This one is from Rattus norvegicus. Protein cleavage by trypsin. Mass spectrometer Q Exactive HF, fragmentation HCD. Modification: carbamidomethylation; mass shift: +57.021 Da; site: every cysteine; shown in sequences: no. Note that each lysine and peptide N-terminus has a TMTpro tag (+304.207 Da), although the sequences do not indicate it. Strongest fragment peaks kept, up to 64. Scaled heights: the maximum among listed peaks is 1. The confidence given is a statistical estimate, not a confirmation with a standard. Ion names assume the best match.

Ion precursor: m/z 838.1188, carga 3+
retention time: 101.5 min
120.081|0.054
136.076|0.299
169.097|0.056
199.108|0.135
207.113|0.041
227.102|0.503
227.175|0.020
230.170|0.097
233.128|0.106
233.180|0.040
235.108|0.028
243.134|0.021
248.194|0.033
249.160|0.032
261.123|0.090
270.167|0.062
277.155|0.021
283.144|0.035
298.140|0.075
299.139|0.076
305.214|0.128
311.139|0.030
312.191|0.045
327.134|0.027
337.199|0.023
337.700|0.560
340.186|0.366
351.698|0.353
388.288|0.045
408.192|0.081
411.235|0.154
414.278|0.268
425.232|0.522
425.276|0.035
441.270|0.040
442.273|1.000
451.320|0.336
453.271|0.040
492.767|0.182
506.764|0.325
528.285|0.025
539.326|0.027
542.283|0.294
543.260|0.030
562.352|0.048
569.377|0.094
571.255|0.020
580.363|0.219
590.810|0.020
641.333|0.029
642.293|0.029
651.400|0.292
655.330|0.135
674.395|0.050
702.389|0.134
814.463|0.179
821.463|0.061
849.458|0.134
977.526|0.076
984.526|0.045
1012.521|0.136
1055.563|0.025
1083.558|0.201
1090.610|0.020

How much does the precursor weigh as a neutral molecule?
It comes to 2511.335 Da, via (m/z − 1.00728) × 3.

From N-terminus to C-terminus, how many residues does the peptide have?
Length: 15 residues.

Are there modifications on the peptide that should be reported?
No, none.

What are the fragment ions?
451.32: y1 +K
580.36: y2 +E
651.40: y3 +A
814.46: y4 +Y
977.53: y5 +Y
1090.61: y6 +L
442.27: b1 +H
539.33: b2 +P
270.17: b2²⁺
702.39: b3 +Y
351.70: b3²⁺
849.46: b4 +F
425.23: b4²⁺
1012.52: b5 +Y
506.76: b5²⁺
1083.56: b6 +A
542.28: b6²⁺
590.81: b7²⁺ +P
655.33: b8²⁺ +E
562.35: y2-H2O
414.28: a1
674.40: a3
821.46: a4
984.53: a5
1055.56: a6
169.10: internal-AP
199.11: internal-PE-CO
207.11: internal-YA-CO
227.10: internal-PE
227.18: internal-LL
233.13: internal-PY-CO
235.11: internal-YA
243.13: internal-EL
249.16: internal-LY-CO
261.12: internal-PY
277.16: internal-LY
283.14: internal-YF-CO
298.14: internal-APE
299.14: internal-YY-CO
311.14: internal-YF
327.13: internal-YY
340.19: internal-PEL
408.19: internal-PYF
453.27: internal-PELL
571.26: internal-PYFY
642.29: internal-PYFYA
120.08: imm F
136.08: imm Y
305.21: cleaved tag

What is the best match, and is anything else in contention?
#1 HPYFYAPELLYYAEK: 0.99

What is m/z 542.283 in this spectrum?
The peak at m/z 542.283 belongs to b6²⁺, i.e. the first 6 residues (HPYFYA), charge 2+.

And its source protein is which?
Albumin (Alb, P02770), residues 170 to 184.

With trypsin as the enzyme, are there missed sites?
Zero.